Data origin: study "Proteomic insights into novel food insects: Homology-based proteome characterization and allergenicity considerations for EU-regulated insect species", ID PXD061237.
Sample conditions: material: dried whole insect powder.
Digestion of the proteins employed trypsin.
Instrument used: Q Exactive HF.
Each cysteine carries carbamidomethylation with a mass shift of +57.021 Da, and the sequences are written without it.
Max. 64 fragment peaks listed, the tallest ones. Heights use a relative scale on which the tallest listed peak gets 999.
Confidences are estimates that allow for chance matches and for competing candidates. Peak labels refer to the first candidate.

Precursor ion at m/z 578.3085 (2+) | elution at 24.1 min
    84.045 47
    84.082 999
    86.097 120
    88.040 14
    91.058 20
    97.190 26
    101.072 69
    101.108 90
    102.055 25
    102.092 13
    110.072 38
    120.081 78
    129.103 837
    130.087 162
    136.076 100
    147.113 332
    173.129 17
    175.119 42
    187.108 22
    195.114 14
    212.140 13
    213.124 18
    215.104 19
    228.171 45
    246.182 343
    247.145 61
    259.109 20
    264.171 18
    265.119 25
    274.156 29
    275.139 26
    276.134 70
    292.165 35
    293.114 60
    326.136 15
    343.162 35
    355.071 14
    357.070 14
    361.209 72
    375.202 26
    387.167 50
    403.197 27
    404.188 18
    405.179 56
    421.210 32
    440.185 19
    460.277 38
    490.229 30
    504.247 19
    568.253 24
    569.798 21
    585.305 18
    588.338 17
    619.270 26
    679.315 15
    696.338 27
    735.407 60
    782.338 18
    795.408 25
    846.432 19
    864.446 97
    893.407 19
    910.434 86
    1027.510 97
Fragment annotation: y1 +K = 147.113, y2 +V = 246.182, y3 +D = 361.209, y4 +V = 460.277, y5 +Q = 588.338, y6 +F = 735.407, y7 +E = 864.446, y8 +Y = 1027.510, b2 +KY = 292.165, b3 +E = 421.210, b5 +FQ = 696.338, b6 +V = 795.408, b7 +D = 910.434, y1-H2O = 129.103, y1-NH3 = 130.087, y2-H2O = 228.171, y7-H2O = 846.432, b2-H2O = 274.156, b2-NH3 = 275.139, b3-H2O = 403.197, b3-NH3 = 404.188, b5-NH3 = 679.315, b7-NH3 = 893.407, a1 = 101.108, a2 = 264.171, p-NH3²⁺ = 569.798, QVD internal = 343.162, FQV internal = 375.202, EFQ-H2O internal = 387.167, EFQ internal = 405.179, YEF internal = 440.185, FQVD internal = 490.229, EFQV internal = 504.247, E-H2O immonium = 84.045, K-NH3 immonium = 84.082, D immonium = 88.040, Q immonium = 101.072, E immonium = 102.055, F immonium = 120.081, Y immonium = 136.076
Interpretation: KYEFQVDVK
ID confidence: firm, 99%
Close rivals: none
Modified residues: none; Theoretical neutral mass: 1154.5972 Da; Precursor error: +4.6 ppm; Measured neutral mass: 1154.602 Da; Residues the ladder does not order: none